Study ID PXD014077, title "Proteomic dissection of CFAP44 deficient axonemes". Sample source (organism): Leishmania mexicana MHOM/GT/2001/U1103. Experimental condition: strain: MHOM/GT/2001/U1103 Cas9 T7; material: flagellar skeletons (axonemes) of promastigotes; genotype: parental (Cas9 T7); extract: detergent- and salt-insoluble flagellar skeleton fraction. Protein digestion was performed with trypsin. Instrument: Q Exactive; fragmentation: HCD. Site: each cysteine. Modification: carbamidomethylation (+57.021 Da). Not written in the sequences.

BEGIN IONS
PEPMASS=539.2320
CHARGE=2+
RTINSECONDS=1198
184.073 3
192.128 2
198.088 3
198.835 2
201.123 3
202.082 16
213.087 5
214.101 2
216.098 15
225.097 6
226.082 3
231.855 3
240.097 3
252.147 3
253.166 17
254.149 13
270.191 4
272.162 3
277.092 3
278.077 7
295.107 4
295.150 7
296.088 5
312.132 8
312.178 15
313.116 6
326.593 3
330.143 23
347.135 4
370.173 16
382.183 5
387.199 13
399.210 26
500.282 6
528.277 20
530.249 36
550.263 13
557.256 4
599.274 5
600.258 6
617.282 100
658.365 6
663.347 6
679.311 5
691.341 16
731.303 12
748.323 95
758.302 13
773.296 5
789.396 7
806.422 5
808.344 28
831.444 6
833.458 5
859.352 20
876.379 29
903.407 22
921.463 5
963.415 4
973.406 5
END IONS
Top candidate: NSQMSMSHR
Est. probability: 0.99
Precursor error: +0.3 ppm
Cleavages seen: 7 of 8
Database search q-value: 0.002
Measured neutral mass: 1076.449 Da
Stretches of unproven order: H8-R9
Identified fragments: 312.178 [y2]; 399.210 [y3]; 530.249 [y4]; 617.282 [y5]; 748.323 [y6]; 876.379 [y7]; 963.415 [y8]; 202.082 [b2]; 330.143 [b3]; 295.150 [y2-NH3]; 382.183 [y3-NH3]; 599.274 [y5-H2O]; 600.258 [y5-NH3]; 731.303 [y6-NH3]; 859.352 [y7-NH3]; 184.073 [b2-H2O]; 312.132 [b3-H2O]; 313.116 [b3-NH3]; 198.088 [internal-SQ-H2O]; 216.098 [internal-SQ]; 225.097 [internal-SH]